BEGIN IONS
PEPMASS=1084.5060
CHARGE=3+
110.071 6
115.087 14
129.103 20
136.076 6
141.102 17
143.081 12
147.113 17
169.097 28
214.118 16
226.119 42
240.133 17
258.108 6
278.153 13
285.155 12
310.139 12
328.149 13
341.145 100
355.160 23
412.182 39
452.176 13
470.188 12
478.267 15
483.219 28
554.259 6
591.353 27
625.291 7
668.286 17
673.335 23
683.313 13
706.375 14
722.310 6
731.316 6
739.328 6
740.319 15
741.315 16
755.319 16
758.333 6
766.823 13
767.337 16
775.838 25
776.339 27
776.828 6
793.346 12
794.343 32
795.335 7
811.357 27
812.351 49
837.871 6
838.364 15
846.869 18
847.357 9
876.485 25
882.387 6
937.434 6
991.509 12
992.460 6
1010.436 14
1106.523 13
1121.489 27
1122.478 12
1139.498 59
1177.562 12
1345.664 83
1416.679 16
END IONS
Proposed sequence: ETAQSHSAPTEPQDAAAAAAPAADDGLDLSLMK via the M+1 peak, 90%
Mods: none | Calculated monoisotopic mass: 3249.5096 Da | Bond coverage: 18 of 32 | From protein: Eukaryotic translation initiation factor 2 beta subunit (NCU04640, V5IMJ8) | Location: 44-76 | Observed mass: 3250.496 Da (M+1 peak) | Residues whose order the peaks leave open: E1-S7, P9-E11, P12-D14, P21-A22, G26-L27, S30-L31
Peak identities:
110.071: immonium H
115.087: int. AA-CO
129.103: y1-H2O
141.102: int. AP-CO
143.081: int. AA
147.113: y1
169.097: int. AP
214.118: int. AAA
226.119: int. PQ
240.133: int. AAP
258.108: int. DAA
278.153: y2
285.155: int. AAAA
310.139: int. PTE-H2O
328.149: int. PTE
341.145: int. PQD
355.160: int. EPQ
412.182: b4-H2O
470.188: int. EPQD
478.267: y4
483.219: int. PQDAA
554.259: int. PQDAAA
591.353: y5
668.286: int. PTEPQD
673.335: y13(2+)
706.375: y6
731.316: b14-H2O(2+)
740.319: b14(2+)
741.315: b7
766.823: b15-H2O(2+)
775.838: b15(2+)
776.339: b15(2+) M+1
794.343: b8-H2O
795.335: b8-NH3
811.357: b16(2+)
812.351: b8
837.871: b17-H2O(2+)
838.364: b17-NH3(2+)
846.869: b17(2+)
876.485: y8
882.387: b18(2+)
991.509: y9
1106.523: y10
1121.489: b11-H2O
1122.478: b11-NH3
1139.498: b11
1177.562: y11
1345.664: y13

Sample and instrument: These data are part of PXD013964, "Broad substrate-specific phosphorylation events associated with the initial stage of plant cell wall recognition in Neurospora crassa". Sample organism: Neurospora crassa. Experimental condition: strain: FGSC 2489; genotype: wild type; medium: Vogel's salts, pre-grown on 2% sucrose; treatment: glucomannodextrins; dose: 2 mM; time: 2 minute. Proteolysis: trypsin. Instrument: Q Exactive.